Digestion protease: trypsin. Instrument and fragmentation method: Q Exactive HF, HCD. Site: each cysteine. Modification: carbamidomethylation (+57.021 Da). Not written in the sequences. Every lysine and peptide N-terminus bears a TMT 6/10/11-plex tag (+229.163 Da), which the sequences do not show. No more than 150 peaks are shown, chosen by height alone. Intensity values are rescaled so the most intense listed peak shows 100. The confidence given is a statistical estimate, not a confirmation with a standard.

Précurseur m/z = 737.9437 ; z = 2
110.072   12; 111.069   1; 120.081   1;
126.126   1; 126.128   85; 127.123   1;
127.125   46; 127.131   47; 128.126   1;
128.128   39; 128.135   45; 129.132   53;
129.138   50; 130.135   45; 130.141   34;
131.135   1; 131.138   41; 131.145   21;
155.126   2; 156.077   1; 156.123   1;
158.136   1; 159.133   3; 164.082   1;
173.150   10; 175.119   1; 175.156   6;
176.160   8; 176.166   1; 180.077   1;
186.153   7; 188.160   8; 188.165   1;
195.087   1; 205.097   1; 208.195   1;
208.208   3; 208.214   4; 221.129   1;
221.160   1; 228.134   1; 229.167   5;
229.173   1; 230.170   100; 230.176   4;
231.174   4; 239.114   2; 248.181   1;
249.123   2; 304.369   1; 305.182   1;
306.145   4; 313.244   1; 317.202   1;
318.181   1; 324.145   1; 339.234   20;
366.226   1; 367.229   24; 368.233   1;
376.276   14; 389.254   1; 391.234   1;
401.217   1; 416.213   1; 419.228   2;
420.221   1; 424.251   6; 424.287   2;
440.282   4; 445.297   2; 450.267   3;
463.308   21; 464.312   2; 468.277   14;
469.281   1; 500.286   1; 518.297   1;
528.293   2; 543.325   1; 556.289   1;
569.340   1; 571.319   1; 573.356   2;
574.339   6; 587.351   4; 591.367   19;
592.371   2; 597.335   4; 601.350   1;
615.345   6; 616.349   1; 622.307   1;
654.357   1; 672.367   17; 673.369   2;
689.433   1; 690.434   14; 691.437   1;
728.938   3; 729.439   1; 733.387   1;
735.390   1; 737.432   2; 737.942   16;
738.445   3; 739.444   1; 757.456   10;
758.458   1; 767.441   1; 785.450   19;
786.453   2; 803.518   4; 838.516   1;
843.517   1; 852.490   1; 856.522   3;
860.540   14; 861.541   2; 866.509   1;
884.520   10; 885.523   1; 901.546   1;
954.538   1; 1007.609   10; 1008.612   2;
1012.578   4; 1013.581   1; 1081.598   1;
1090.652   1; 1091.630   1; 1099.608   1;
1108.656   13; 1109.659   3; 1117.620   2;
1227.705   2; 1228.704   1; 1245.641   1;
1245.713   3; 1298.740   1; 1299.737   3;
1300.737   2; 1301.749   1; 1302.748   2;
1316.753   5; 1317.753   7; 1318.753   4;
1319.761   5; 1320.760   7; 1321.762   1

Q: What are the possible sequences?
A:
#1 HTFGLVQSK (prob. 0.99)

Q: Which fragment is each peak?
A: tag ion (230.170), reporter ion (126.128), reporter ion (129.132), reporter ion (129.138), reporter ion (127.131), reporter ion (127.125), reporter ion (128.135), reporter ion (130.135), reporter ion (131.138), reporter ion (128.128), reporter ion (130.141), b_1 (367.229), reporter ion (131.145), y_2 (463.308), a_1 (339.234), b_5 (785.450), y_3 (591.367), b_4 (672.367), p²⁺ (737.942), y_4 (690.434), y_6 (860.540), b_2 (468.277), y_1 (376.276), y_8 (1108.656), immonium H (110.072), a_5 (757.456), y_7 (1007.609), b_6 (884.520), y_3-NH3 (574.339), b_3 (615.345), a_2 (440.282), y_5 (803.518), a_3 (587.351), b_7 (1012.578), internal TFG (306.145), tag ion isotope (231.174), b_3-H2O (597.335), p-H2O²⁺ (728.938), b_2-H2O (450.267), p²⁺ isotope (738.445), y_8 isotope (1109.659), a_6 (856.522), y_3-H2O (573.356), y_6 isotope (861.541), internal TFGL (419.228), b_5 isotope (786.453), b_4 isotope (673.369), y_2-H2O (445.297), y_2 isotope (464.312), internal TF (249.123), y_7 isotope (1008.612), y_3 isotope (592.371), b_8 (1099.608), reporter ion (126.126), b_7 isotope (1013.581), b_4-H2O (654.357), b_5-H2O (767.441), internal VQ (228.134), internal FGL (318.181), b_8-H2O (1081.598), y_8-H2O (1090.652), p-H2O²⁺ isotope (729.439), y_8-NH3 (1091.630), b_1 isotope (368.233), a_5 isotope (758.458), b_3 isotope (616.349), b_2 isotope (469.281), b_6 isotope (885.523), y_4 isotope (691.437), b_6-H2O (866.509), reporter ion (131.135), immonium F (120.081), y_6-NH3 (843.517), internal FG (205.097), internal TF-CO (221.129), reporter ion (128.126), reporter ion (127.123)

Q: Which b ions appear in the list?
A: b1, b2, b3, b4, b5, b6, b7 and b8.

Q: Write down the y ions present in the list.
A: y1, y2, y3, y4, y5, y6, y7 and y8.

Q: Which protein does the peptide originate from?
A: Transmembrane protein 205 (TMEM205, Q6UW68), residues 44 to 52.